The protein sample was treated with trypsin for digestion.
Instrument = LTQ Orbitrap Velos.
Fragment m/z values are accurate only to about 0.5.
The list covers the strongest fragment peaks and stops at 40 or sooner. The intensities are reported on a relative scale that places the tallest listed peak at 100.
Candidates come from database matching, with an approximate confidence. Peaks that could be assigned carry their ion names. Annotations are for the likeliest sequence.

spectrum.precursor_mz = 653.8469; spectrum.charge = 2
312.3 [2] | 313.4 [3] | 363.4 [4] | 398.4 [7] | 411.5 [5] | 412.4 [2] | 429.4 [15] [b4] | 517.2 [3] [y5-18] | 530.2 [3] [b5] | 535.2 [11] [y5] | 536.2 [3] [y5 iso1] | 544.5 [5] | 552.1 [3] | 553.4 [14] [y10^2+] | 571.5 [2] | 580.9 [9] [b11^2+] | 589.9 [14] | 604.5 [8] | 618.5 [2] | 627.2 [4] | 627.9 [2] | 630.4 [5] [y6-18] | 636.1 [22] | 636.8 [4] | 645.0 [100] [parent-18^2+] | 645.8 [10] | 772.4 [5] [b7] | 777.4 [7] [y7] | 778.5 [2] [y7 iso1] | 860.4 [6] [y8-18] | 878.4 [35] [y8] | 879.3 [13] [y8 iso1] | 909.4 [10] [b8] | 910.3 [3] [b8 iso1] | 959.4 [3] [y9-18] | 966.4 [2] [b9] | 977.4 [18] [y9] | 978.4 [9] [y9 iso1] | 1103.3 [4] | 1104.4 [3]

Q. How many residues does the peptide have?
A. 12 amino acid residues.

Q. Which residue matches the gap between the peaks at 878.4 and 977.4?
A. A difference of 99.0 is observed; it matches valine (V), residue mass 99.1.

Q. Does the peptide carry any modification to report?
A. Negative.

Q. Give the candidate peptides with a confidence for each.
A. SNKVTELHGHGK
Probability: 99%

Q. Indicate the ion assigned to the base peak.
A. m/z 645.0 corresponds to parent-18^2+, i.e. the whole peptide after loss of water.

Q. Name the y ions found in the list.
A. y5, y7, y8, y9 and y10.

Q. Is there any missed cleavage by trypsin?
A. 1, located after K3.

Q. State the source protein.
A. Dihydrolipoyl dehydrogenase (BEMITA_LOCUS11262, A0A7S5HGS6), residues 141 to 152.